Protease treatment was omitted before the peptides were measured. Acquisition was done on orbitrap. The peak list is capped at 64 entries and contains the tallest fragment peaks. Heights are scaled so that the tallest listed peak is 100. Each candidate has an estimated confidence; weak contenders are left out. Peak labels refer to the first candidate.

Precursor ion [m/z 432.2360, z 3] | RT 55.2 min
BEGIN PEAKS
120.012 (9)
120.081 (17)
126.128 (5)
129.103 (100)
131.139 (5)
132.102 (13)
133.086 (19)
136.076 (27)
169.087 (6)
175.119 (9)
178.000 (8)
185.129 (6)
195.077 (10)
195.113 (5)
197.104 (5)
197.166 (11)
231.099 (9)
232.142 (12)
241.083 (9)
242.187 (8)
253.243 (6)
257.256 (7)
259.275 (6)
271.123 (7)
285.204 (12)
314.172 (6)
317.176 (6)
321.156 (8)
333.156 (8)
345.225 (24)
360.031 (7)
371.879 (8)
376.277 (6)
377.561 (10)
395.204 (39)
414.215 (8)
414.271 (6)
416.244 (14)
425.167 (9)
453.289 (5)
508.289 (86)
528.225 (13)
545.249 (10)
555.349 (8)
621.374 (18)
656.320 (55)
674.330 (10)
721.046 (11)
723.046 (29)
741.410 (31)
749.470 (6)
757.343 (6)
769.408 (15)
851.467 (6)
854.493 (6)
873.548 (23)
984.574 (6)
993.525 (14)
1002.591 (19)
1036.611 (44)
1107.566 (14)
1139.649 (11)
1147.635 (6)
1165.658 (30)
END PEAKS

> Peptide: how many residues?
10 residues.

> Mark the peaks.
395.204 is y3 +GRY | 508.289 is y4 +I | 621.374 is y5 +I | 749.470 is y6 +K | 453.289 is y7++ +R | 1036.611 is y8 +M | 1165.658 is y9 +E | 674.330 is b5 | 321.156 is y2-NH3 | 1147.635 is y9-H2O | 241.083 is b2-H2O | 528.225 is b4-H2O | 656.320 is b5-H2O | 769.408 is b6-H2O | 231.099 is a2 | 416.244 is internal MRK | 136.076 is imm(Y)

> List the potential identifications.
EEMRKIIGRY, probability 99%

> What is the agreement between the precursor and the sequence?
Calculated m/z 432.2361 implies an error of -0.1 ppm.

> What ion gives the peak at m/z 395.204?
m/z 395.204, ion y3, the last 3 residues (GRY), charge 1+.

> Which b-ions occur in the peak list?
b5.